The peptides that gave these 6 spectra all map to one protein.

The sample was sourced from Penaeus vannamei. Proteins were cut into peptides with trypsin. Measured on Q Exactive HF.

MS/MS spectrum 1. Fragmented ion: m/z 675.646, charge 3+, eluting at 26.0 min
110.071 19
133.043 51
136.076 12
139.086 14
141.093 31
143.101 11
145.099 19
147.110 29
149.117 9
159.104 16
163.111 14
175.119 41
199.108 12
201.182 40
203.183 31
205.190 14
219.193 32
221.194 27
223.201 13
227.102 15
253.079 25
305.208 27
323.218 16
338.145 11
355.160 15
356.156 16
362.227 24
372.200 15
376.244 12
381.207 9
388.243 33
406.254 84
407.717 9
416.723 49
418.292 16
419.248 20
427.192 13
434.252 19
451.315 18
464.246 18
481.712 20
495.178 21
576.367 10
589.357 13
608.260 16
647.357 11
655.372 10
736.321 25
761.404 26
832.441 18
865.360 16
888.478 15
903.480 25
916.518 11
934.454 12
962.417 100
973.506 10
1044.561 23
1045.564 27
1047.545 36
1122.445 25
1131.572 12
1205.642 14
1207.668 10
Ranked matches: {"[iTRAQ8plex]-TPGSNAAC[Carbamidomethyl]PEQLC[Carbamidomethyl]C[Carbamidomethyl]R": "99%"}
Assigned peaks: 133.04 imm(C(cam)), 175.12 y1+, 355.16 PEQ internal, 356.16 PGSN internal, 406.25 b1+, 427.19 PGSNA internal, 481.71 y7++, 495.18 y3+, 608.26 y4+, 647.36 b4+, 736.32 y5+, 761.40 b5+, 832.44 b6+, 865.36 y6+, 903.48 b7+, 962.42 y7+, 1122.45 y8+

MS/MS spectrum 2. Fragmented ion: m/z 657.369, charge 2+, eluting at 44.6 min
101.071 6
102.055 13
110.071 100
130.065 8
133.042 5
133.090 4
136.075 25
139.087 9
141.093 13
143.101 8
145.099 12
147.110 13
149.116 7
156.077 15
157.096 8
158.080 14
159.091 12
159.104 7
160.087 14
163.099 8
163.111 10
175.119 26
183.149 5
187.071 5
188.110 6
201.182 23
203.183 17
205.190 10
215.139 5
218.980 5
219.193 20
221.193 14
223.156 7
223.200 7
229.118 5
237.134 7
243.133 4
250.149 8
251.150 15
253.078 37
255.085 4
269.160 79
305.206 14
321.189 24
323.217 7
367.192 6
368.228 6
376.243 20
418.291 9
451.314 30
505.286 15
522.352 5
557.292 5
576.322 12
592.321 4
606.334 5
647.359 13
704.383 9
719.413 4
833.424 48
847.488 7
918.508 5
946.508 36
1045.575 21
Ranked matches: {"[iTRAQ8plex]-AEAAGELVHL": "99%"}
Assigned peaks: 102.06 imm(E), 110.07 imm(H), 251.15 y2-H2O+, 269.16 y2+, 368.23 y3+, 376.24 b1+, 505.29 b2+, 576.32 b3+, 647.36 b4+, 704.38 b5+, 833.42 b6+, 918.51 a7+, 946.51 b7+, 1045.58 b8+

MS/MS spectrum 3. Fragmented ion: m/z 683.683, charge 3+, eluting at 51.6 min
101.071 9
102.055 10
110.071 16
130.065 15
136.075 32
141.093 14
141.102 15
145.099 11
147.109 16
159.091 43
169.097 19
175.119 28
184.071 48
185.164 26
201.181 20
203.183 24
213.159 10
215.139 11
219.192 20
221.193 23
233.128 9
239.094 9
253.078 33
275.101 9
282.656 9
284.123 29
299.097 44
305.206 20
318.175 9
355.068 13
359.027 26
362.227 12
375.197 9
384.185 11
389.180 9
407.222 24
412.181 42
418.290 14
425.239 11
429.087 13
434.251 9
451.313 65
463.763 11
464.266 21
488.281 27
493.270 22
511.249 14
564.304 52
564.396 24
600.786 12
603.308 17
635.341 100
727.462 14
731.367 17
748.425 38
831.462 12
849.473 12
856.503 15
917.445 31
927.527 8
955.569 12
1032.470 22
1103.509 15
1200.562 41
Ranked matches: {"[iTRAQ8plex]-GMAALTPADWQDLAER": "99%"}
Assigned peaks: 101.07 imm(Q), 102.06 imm(E), 159.09 imm(W), 175.12 y1+, 284.12 PAD internal, 375.20 y3+, 488.28 y4+, 493.27 b2+, 564.30 b3+, 600.79 y10++, 603.31 y5+, 635.34 b4+, 731.37 y6+, 748.43 b5+, 831.46 b6-H2O+, 849.47 b6+, 917.45 y7+, 1032.47 y8+, 1103.51 y9+, 1200.56 y10+

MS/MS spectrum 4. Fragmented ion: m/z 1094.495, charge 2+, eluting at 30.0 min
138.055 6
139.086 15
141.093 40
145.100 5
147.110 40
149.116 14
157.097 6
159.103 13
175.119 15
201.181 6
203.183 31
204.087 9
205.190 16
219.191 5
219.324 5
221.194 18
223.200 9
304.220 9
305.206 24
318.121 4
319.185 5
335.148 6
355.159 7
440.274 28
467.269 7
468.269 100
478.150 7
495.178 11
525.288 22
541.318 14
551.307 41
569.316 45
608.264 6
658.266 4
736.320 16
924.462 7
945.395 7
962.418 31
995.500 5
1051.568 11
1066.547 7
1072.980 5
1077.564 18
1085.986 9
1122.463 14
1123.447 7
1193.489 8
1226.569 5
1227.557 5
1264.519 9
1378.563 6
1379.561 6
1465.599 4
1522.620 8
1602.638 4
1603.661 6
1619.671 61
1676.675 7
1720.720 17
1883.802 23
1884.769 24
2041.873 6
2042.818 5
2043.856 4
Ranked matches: {"[iTRAQ8plex]-YTPGSNAAC[Carbamidomethyl]PEQLC[Carbamidomethyl]C[Carbamidomethyl]R": "99%"}
Assigned peaks: 175.12 y1+, 318.12 y2-NH3+, 335.15 y2+, 355.16 PEQ internal, 440.27 a1+, 468.27 b1+, 478.15 y3-NH3+, 495.18 y3+, 541.32 a2+, 551.31 b2-H2O+, 569.32 b2+, 608.26 y4+, 736.32 y5+, 924.46 b6+, 945.40 y7-NH3+, 962.42 y7+, 995.50 b7+, 1066.55 b8+, 1085.99 prec-NH3++, 1122.46 y8+, 1193.49 y9+, 1226.57 b9+, 1264.52 y10+, 1378.56 y11+, 1379.56 y11+ 13C, 1465.60 y12+, 1522.62 y13+, 1602.64 y14-NH3+, 1619.67 y14+, 1720.72 y15+

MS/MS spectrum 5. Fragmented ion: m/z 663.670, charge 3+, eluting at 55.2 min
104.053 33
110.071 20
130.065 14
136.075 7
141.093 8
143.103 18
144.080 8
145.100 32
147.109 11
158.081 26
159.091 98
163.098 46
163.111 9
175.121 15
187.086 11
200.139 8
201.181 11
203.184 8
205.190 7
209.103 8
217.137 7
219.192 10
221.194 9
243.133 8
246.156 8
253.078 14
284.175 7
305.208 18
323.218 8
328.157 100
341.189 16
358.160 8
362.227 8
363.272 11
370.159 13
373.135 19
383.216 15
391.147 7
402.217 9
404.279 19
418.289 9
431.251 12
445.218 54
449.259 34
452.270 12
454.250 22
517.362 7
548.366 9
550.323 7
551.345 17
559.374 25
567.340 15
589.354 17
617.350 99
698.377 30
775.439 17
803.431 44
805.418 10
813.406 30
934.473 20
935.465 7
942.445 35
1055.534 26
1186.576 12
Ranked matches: {"[iTRAQ8plex]-GSPAWMLEDMLAHAR": "99%"}
Assigned peaks: 104.05 imm(M), 110.07 imm(H), 159.09 imm(W), 175.12 y1+, 209.10 AH internal, 243.13 LE internal, 246.16 y2+, 284.18 y5++, 358.16 LED internal, 362.23 b1+, 383.22 y3+, 431.25 b2-H2O+, 449.26 b2+, 454.25 y4+, 567.34 y5+, 617.35 b4+, 698.38 y6+, 775.44 a5+, 803.43 b5+, 813.41 y7+, 934.47 b6+, 942.45 y8+, 1055.53 y9+, 1186.58 y10+

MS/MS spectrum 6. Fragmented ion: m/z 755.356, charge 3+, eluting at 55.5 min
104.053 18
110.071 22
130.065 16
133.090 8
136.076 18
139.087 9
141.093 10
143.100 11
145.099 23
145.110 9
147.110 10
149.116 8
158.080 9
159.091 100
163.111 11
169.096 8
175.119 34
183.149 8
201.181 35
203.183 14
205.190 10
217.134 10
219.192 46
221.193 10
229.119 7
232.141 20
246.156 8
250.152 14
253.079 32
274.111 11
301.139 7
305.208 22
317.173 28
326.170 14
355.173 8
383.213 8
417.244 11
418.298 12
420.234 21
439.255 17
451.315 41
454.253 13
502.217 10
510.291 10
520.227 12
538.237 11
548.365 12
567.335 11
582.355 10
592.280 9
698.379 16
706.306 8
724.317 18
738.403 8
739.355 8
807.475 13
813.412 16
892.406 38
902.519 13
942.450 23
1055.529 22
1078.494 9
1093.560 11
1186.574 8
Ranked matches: {"[iTRAQ8plex]-N[Deamidated]C[Carbamidomethyl]GSPAWMLEDMLAHAR": "99%"}
Assigned peaks: 104.05 imm(M), 110.07 imm(H), 159.09 imm(W), 175.12 y1+, 246.16 y2+, 355.17 PAW internal, 383.21 y3+, 420.23 b1+, 454.25 y4+, 567.34 y5+, 698.38 y6+, 706.31 b4-H2O+, 724.32 b4+, 813.41 y7+, 892.41 b6+, 942.45 y8+, 1055.53 y9+, 1078.49 b7+, 1186.57 y10+

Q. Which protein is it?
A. Sphingomyelin phosphodiesterase (C7M84_010763, A0A423T323).

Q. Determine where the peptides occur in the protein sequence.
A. YTPGSNAACPEQLCCR (207-222), TPGSNAACPEQLCCR (208-222), NCGSPAWMLEDMLAHAR (243-259), GSPAWMLEDMLAHAR (245-259), AEAAGELVHL (409-418), GMAALTPADWQDLAER (538-553).

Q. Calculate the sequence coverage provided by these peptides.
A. That is 59 of 618 residues, so 10%.